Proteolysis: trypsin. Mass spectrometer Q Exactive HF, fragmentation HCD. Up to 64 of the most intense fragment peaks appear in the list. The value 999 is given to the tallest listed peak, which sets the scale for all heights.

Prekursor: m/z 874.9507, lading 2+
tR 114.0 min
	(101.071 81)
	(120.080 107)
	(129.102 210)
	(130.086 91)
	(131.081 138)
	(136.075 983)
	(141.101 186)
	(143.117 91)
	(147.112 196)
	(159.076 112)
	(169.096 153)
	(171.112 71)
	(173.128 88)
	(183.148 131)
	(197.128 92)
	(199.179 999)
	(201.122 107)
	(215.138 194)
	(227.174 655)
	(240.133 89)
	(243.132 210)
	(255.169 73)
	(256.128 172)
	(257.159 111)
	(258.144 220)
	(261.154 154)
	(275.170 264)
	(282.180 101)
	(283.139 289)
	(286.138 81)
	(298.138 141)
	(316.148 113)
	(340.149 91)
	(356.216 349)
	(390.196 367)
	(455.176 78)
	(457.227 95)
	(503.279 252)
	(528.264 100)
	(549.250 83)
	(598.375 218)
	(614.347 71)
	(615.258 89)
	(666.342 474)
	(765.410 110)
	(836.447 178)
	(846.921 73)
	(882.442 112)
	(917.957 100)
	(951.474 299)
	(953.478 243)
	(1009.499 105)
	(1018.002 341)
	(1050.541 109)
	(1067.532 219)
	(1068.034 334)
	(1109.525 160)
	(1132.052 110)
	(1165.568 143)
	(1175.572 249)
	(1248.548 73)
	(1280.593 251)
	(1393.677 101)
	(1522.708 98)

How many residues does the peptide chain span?
It contains 15 residues.

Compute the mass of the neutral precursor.
Evaluating 2 × (m/z − 1.00728) gives 1747.887 Da.

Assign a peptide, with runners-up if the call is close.
LLELDDVDAVYIDQK
Confidence in the match: 99%

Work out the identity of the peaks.
Imm-Q 101.071, y1-H2O 129.102, y1-NH3 130.086, Imm-Y 136.075, internal AV-CO 143.117, y1 147.112, internal AV 171.112, a2 199.179, internal LE-CO 215.138, b2 227.174, internal LE 243.132, y2-H2O 257.159, y2-NH3 258.144, y2 275.170, internal VDA 286.138, b3 356.216, y3 390.196, y4 503.279, y5 666.342, y6 765.410, y7 836.447, y8 951.474, y9 1050.541, y10 1165.568, y11 1280.593, y12 1393.677, y13 1522.708

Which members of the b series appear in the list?
b2 and b3.

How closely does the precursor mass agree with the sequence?
The expected m/z is 874.9513, making the error -0.7 ppm.